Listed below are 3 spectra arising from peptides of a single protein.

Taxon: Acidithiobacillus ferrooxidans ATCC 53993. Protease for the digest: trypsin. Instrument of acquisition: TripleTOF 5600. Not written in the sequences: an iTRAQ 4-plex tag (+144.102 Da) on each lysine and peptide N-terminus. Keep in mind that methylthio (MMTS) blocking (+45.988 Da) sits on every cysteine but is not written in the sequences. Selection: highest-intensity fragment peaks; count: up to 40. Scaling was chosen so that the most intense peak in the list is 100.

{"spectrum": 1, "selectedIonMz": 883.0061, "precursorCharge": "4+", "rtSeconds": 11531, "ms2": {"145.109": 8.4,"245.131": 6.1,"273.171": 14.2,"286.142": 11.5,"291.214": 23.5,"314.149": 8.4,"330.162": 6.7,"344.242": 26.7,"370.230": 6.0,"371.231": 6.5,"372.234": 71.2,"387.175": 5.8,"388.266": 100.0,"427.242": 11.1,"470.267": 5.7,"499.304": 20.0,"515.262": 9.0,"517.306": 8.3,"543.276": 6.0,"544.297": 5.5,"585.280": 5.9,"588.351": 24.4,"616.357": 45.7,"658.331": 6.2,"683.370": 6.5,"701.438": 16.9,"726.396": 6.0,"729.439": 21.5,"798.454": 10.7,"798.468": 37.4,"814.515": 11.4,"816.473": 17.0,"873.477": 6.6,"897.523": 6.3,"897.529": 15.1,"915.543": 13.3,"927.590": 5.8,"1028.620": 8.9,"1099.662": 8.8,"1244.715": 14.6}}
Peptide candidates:
  AGVPFISVLTDPTMGGVSASLATLGDILIAEPK 0.99
Interpreted peaks: 388.266: y2, 372.234: b3, 616.357: b5, 798.468: b7-H2O, 344.242: a3, 588.351: y4, 291.214: y1, 729.439: b6, 499.304: y3-H2O, 816.473: b7, 701.438: y5, 897.529: b8-H2O, 1244.715: b11, 273.171: b2, 915.543: b8, 286.142: internal-LGD, 814.515: y6, 1028.620: b9, 1099.662: y9, 145.109: intact tag, 517.306: y3, 245.131: internal-PF, 927.590: y7

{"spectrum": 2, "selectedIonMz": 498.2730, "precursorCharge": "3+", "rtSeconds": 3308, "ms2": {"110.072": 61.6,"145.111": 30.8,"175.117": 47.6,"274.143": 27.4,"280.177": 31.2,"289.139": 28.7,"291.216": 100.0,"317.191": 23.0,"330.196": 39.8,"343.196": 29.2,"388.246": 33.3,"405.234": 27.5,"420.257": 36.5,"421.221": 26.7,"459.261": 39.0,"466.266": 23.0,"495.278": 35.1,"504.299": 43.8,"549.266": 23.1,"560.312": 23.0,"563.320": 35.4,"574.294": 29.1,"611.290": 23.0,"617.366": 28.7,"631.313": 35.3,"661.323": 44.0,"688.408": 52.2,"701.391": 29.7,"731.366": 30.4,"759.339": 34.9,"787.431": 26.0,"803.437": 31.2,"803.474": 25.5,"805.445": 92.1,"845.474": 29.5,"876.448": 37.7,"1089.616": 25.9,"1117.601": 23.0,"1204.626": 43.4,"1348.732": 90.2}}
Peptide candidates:
  SGEKDALVVMR 0.90
Interpreted peaks: 805.445: b5, 688.408: y6, 175.117: y1, 504.299: y4, 495.278: b7++, 803.437: y7, 145.111: intact tag, 574.294: internal-GEKD, 405.234: y3, 787.431: b5-H2O

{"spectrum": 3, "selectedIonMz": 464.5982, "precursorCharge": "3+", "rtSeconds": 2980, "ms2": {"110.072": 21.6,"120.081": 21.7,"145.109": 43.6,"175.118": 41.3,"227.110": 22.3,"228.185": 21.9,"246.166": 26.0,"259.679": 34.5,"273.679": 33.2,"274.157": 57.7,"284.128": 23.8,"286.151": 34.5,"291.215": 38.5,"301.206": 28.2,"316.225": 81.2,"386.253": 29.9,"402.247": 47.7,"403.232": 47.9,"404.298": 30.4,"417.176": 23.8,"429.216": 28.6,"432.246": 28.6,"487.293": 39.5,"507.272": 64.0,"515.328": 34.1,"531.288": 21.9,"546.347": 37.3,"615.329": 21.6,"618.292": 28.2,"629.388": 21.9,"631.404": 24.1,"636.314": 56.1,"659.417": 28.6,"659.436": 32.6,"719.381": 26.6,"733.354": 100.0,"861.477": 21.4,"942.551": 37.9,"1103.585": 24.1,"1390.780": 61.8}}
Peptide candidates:
  EKLPEGFQR 0.99
Interpreted peaks: 733.354: y6, 507.272: y4, 274.157: b1, 636.314: y5, 145.109: intact tag, 175.118: y1, 942.551: b6, 546.347: b2, 286.151: y2-NH3, 273.679: b2++, 659.436: b3, 618.292: y5-H2O, 284.128: internal-PEG, 120.081: Imm-F

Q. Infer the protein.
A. Acetyl-coenzyme A carboxylase carboxyl transferase subunit beta (accD, A0A2W1KC58).

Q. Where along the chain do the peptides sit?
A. SGEKDALVVMR (112-122), AGVPFISVLTDPTMGGVSASLATLGDILIAEPK (200-232), EKLPEGFQR (249-257).

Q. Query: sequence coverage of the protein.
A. 53 of its 294 residues (18%).